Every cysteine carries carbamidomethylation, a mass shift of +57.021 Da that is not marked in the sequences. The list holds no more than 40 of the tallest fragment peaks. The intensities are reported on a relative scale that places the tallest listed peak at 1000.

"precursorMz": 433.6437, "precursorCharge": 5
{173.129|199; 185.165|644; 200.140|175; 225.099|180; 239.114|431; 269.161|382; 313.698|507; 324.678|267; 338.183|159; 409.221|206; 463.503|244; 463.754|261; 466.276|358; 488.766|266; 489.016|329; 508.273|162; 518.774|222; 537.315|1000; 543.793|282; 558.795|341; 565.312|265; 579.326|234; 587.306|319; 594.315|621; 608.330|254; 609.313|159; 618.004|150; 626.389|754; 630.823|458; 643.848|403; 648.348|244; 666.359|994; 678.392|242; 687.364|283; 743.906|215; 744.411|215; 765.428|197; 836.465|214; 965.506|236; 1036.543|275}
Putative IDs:
1) LVTHNLLISHAEAVEAYRK 99%
PTMs: none; Elemental formula: C97H158N28O28; Monoisotopic mass: 2163.1800 Da; Precursor mass error: +1.0 ppm; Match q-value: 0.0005; Precursor neutral mass: 2163.182 Da; Peptide ends: one end was not made by the enzyme
Fragment assignments:
466.276,y3
537.315,y4
269.161,y4²⁺
666.359,y5
765.428,y6
836.465,y7
965.506,y8
1036.543,y9
518.774,y9²⁺
587.306,y10²⁺
630.823,y11²⁺
687.364,y12²⁺
743.906,y13²⁺
565.312,b5
678.392,b6
648.348,y5-H2O
324.678,y5-H2O²⁺
185.165,a2
225.099,internal SH
239.114,internal TH
338.183,internal VTH
409.221,internal ISHA
744.411,y13²⁺+i

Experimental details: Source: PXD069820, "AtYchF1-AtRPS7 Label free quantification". In terms of species, the sample is from Arabidopsis thaliana. Sample conditions: material: whole seedlings; time: 11 days old. Protease used: trypsin. Recorded with HCD fragmentation (instrument: Orbitrap Fusion Lumos).